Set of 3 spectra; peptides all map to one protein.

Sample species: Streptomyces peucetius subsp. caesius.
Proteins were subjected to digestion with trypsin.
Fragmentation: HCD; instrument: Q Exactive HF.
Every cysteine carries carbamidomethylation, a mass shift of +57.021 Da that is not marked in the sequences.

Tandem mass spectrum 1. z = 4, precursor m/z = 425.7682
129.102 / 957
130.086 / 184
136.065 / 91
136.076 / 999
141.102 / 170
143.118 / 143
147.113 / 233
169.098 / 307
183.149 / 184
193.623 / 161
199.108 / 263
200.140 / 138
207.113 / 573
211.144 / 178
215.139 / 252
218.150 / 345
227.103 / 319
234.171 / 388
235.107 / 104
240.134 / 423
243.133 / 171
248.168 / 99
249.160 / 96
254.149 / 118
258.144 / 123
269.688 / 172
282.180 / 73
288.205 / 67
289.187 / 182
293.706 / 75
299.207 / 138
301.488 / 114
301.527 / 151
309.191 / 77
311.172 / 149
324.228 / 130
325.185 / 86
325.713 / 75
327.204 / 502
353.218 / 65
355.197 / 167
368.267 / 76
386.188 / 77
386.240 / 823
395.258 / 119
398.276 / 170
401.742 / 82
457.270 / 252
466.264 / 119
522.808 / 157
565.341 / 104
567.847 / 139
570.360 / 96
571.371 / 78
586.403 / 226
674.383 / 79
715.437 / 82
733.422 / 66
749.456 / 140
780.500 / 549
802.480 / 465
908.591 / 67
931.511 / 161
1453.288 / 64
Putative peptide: VKGLPAPEKPLLAPAAK
Reliability: almost certain, 99%
Peak labels: {"y1-H2O": 129.10, "y1-NH3": 130.09, "y1": 147.11, "y4^2": 193.62, "y2-H2O": 200.14, "b2-NH3": 211.14, "y2": 218.15, "internal APA": 240.13, "b5^2": 248.17, "internal LPA": 282.18, "y3": 289.19, "internal KGL": 299.21, "internal APAA": 311.17, "internal PLL": 324.23, "internal LAPA": 353.22, "internal PEK": 355.20, "y4": 386.24, "b4": 398.28, "y11^2": 567.85, "y6": 570.36, "y8": 780.50, "y9": 908.59}

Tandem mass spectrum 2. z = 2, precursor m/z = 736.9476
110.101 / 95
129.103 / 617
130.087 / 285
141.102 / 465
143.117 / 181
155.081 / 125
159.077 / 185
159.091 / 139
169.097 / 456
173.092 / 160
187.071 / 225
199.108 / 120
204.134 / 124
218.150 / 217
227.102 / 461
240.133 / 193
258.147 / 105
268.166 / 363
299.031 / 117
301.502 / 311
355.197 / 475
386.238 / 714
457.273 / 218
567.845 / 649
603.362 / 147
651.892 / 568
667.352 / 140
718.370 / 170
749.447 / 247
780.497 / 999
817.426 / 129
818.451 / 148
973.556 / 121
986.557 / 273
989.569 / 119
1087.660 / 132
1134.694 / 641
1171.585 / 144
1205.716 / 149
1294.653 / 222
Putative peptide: GLPAPEKPLLAPAAK
Reliability: almost certain, 99%
Peak labels: {"y1-H2O": 129.10, "y1-NH3": 130.09, "internal PA-CO": 141.10, "a2": 143.12, "internal PA": 169.10, "internal PE-CO": 199.11, "y2": 218.15, "internal PE": 227.10, "internal APA": 240.13, "internal EK": 258.15, "b3": 268.17, "internal PEK": 355.20, "y4": 386.24, "y5": 457.27, "y11^2": 567.85, "y12^2": 603.36, "y13^2": 651.89, "y8": 780.50, "b11": 1087.66, "y11": 1134.69, "y12": 1205.72}

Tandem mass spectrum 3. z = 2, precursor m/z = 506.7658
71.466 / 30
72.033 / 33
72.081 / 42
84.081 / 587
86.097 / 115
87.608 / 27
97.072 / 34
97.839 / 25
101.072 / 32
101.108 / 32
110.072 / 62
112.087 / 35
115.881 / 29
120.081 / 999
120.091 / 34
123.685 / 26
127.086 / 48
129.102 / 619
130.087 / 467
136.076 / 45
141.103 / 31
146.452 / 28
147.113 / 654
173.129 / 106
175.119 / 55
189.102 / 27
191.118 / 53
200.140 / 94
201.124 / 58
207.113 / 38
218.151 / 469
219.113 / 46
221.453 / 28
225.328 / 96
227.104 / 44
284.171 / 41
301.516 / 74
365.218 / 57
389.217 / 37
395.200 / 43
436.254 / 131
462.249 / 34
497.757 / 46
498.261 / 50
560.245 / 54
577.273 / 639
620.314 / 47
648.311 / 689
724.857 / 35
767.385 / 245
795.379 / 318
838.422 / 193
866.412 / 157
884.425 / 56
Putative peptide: RASFDAFAK
Reliability: almost certain, 99%
Peak labels: {"imm(K-NH3)": 84.08, "imm(K)": 101.11, "imm(R-NH3)": 112.09, "imm(F)": 120.08, "y1-H2O": 129.10, "y1-NH3": 130.09, "y1": 147.11, "internal AF-CO": 191.12, "y2-H2O": 200.14, "y2-NH3": 201.12, "y2": 218.15, "internal AF": 219.11, "y3": 365.22, "y4": 436.25, "b4": 462.25, "precursor-H2O^2": 497.76, "precursor-H2O^2 13C": 498.26, "b5-NH3": 560.25, "b5": 577.27, "a6": 620.31, "b6": 648.31, "a7": 767.39, "b7": 795.38, "a8": 838.42, "b8": 866.41}

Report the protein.
Small ribosomal subunit protein bS16 (rpsP, A0ABY6ICD4).

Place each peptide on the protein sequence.
VKGLPAPEKPLLAPAAK (83-99), GLPAPEKPLLAPAAK (85-99), RASFDAFAK (103-111).

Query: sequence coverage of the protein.
They account for 26 of the protein's 149 residues (17%).